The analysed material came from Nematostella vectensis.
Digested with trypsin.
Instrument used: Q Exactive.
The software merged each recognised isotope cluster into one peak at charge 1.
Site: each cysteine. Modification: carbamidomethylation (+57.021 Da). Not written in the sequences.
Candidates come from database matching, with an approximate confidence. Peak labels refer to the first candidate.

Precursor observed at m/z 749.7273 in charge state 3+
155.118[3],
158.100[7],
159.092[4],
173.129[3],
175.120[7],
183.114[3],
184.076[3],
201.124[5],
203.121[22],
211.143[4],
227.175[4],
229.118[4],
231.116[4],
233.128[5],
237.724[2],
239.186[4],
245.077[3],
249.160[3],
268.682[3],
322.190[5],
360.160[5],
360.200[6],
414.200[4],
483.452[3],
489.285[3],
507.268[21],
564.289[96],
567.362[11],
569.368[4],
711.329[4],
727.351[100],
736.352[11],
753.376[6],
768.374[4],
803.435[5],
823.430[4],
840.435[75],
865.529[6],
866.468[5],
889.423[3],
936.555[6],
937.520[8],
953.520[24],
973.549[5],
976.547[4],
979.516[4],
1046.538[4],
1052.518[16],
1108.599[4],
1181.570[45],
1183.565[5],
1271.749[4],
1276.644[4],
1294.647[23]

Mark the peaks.
727.351: y6
564.289: y5
840.435: y7
1181.570: b11
953.520: y8
1294.647: b12
507.268: y4
1052.518: b10
736.352: b7-NH3
175.120: y1
360.200: y3
753.376: b7
866.468: b8
227.175: internal LI
211.143: internal PL
1276.644: b12-H2O
414.200: b4
245.077: internal DE

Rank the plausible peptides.
IGENPLELADELILYGFANR (0.99)

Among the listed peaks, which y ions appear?
y1, y3, y4, y5, y6, y7 and y8.

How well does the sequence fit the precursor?
The expected m/z is 749.7267, making the error +0.8 ppm.

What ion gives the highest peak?
The annotation at m/z 727.351 is y6, which stands for the last 6 residues (YGFANR), charge 1+.

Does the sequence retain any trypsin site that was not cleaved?
Missed sites: 0.